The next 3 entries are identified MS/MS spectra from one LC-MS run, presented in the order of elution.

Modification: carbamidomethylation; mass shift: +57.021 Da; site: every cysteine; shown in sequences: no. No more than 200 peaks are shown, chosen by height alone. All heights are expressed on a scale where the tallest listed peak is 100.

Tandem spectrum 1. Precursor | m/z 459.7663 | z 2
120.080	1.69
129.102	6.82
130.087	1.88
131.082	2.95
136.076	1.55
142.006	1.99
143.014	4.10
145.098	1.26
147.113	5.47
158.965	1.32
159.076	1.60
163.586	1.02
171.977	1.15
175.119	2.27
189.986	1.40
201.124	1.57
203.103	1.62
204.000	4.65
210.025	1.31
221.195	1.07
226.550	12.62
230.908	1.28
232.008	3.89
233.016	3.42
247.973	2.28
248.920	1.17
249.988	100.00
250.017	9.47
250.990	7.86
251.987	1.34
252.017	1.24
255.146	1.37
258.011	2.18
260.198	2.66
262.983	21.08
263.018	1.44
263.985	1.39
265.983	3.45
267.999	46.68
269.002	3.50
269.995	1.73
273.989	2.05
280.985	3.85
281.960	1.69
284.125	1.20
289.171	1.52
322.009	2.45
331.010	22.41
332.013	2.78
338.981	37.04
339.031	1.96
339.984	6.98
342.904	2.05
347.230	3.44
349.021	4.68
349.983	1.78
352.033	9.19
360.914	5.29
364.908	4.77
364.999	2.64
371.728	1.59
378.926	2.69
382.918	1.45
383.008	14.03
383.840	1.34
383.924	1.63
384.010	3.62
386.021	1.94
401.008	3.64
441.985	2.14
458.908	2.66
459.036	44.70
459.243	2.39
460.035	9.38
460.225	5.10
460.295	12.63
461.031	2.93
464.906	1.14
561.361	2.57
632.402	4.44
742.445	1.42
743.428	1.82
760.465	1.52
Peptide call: ASQATLSLK - 0.90
Chemical formula: C39H71N11O14 | Explained intensity: 7% | Cleavages seen: 6 of 8 | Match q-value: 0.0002 | Observed mass: 917.518 Da
Interpreted peaks: y1-H2O at 129.102, y1 at 147.113, y6 at 632.402, y3 at 347.230, a2 at 131.082, y2 at 260.198, y5 at 561.361, y1-NH3 at 130.087, y7-NH3 at 743.428, b2 at 159.076, y7-H2O(2+) at 371.728, y7 at 760.465, y7-H2O at 742.445

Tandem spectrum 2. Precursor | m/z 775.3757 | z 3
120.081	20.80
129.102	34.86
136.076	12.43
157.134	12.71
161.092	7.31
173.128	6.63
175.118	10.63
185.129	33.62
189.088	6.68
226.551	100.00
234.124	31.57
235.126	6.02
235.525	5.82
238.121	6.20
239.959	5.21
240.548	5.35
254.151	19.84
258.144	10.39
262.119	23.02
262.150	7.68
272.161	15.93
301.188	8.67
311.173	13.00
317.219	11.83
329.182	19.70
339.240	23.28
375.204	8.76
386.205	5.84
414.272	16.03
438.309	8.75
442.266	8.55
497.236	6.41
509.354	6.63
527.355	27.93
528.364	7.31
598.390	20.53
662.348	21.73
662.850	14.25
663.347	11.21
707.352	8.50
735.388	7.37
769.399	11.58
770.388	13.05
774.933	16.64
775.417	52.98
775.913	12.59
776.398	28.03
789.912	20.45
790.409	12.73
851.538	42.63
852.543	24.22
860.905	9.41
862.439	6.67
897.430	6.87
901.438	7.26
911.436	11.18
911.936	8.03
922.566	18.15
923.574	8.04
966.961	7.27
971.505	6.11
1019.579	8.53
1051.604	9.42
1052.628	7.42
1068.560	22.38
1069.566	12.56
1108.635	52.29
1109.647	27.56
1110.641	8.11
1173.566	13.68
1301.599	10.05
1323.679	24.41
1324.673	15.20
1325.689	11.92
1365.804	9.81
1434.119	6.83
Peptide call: NFLQTYQQQSSVMHQELSR - 0.90
Chemical formula: C99H154N30O33S | Explained intensity: 15% | Cleavages seen: 8 of 18 | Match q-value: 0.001 | Observed mass: 2323.105 Da
Interpreted peaks: a2 at 234.124, b2 at 262.119, Imm-F at 120.081, y10 at 1173.566, Imm-Y at 136.076, y6 at 769.399, y15(2+) at 911.436, y1 at 175.118, y14(2+) at 860.905, b3 at 375.204, y15(2+) M+1 at 911.936, y2 at 262.150, a2 M+1 at 235.126
Another precursor seems to contribute: LASIFAGSPSAPGTPVHSIQTMR (3+), giving b2 at 185.129, b3 at 272.161, y8 at 971.505, y9 at 1068.560, y12 at 1323.679

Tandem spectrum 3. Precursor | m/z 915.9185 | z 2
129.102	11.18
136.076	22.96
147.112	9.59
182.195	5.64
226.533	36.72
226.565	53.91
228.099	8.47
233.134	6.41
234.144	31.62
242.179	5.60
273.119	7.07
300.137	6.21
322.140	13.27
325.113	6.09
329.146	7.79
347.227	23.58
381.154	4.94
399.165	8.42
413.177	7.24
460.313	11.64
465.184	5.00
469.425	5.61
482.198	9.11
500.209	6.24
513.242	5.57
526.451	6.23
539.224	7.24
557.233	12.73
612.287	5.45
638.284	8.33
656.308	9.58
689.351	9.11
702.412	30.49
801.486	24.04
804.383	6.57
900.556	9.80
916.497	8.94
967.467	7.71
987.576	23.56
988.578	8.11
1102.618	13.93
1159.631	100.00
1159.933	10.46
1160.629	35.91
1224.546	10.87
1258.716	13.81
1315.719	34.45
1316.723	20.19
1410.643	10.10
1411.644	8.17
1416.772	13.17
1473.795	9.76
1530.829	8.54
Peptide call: TGYVWEQYDAVTGEGR - 0.90
Chemical formula: C81H115N21O28 | Explained intensity: 11% | Cleavages seen: 6 of 15 | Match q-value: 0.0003 | Observed mass: 1829.822 Da
Interpreted peaks: Imm-Y at 136.076, b3 at 322.140, y11 at 1224.546, y12 at 1410.643, y7 at 689.351, y12 M+1 at 1411.644, y9 at 967.467, y8 at 804.383

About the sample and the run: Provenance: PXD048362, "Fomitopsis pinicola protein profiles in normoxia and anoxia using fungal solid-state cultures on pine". Sampled organism(s): Fomitopsis pinicola. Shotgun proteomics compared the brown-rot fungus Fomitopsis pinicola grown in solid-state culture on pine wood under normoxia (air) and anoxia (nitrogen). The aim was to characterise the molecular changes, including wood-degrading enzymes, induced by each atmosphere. Proteolysis: trypsin. Tandem mass spectra were obtained on Orbitrap Exploris 480.